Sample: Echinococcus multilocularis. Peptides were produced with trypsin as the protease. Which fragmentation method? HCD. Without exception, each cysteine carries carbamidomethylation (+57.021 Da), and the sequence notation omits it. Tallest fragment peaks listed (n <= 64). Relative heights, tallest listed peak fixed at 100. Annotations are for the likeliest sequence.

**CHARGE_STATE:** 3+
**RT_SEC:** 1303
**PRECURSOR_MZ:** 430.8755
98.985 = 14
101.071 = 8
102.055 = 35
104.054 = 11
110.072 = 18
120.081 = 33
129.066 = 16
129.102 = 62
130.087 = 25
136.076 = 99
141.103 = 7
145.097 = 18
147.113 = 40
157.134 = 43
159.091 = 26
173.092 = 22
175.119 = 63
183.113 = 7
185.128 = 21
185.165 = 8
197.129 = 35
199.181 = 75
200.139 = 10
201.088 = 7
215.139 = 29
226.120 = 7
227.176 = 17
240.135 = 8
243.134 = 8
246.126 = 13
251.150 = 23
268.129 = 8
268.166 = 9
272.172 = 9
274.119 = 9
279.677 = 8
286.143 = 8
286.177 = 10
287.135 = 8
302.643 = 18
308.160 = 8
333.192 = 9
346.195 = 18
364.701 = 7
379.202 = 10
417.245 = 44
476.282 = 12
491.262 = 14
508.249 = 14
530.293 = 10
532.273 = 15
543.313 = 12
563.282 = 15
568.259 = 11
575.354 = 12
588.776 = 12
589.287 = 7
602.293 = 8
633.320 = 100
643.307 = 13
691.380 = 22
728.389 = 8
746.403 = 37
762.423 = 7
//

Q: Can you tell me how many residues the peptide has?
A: Residue count: 11.

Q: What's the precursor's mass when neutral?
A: Neutral mass = 3 × (m/z − 1.00728) = 1289.605 Da.

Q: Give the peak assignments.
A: 147.113 -> y1; 333.192 -> y2; 491.262 -> y4; 251.150 -> b2; 508.249 -> b5; 129.102 -> y1-H2O; 130.087 -> y1-NH3; 602.293 -> y5-H2O; 102.055 -> imm E; 110.072 -> imm H; 136.076 -> imm Y; 159.091 -> imm W

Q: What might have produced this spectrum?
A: LHAGEYEASWK (prob. 0.99)

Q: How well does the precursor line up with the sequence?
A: With a calculated m/z of 430.8753, the error comes to +0.5 ppm.

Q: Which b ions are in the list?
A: b2 and b5.

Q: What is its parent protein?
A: Mitochondrial import receptor subunit tom70 (EmuJ_001104500, A0A068YET1), residues 270 to 280.

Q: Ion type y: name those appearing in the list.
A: y1, y2 and y4.